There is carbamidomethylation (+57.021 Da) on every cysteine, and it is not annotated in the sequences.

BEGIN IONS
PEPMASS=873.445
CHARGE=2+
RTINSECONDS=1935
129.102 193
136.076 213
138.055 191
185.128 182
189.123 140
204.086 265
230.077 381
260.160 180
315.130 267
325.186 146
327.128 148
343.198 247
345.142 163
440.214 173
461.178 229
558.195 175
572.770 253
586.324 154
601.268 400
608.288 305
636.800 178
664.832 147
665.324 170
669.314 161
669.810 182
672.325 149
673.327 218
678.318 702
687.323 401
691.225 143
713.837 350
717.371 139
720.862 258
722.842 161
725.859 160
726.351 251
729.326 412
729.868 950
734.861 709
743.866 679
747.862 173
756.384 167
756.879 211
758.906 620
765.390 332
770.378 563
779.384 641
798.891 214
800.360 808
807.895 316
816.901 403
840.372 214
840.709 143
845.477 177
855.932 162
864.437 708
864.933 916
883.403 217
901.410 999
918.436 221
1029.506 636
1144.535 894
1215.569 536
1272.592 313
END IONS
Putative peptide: NDSQRQATKDAGTIAGL (confident, 99%)
Molecular formula: C70H120N24O28
Calculated monoisotopic mass: 1744.8704 Da
Intensity explained: 65%
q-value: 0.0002
Annotation: b8 at 901.41, precursor-NH3^2+ at 864.93, b10 at 1144.54, b7 at 800.36, b14-H2O^2+ at 734.86, precursor-H2O^2+ at 864.44, b13-H2O^2+ at 678.32, b14^2+ at 743.87, b15^2+ at 779.38, b9 at 1029.51, y15^2+ at 758.91, b15-H2O^2+ at 770.38, b11 at 1215.57, b6 at 729.33, b13^2+ at 687.32, b5 at 601.27, b2 at 230.08, b16^2+ at 807.90, b12 at 1272.59, b11^2+ at 608.29, b10^2+ at 572.77, internal AGTI at 343.20, b8-H2O at 883.40, b16-H2O^2+ at 798.89, internal IA at 185.13, y3 at 260.16, b12^2+ at 636.80, y9 at 845.48, internal DAGT at 345.14, y2 at 189.12, y8 at 717.37

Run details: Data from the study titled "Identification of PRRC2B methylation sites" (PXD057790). This sample is of Homo sapiens origin. Conditions of this sample: strain: HEK 293T; extract: chymotrypsin digest. Digestion: chymotrypsin. MS instrument: Q Exactive | fragmentation: HCD.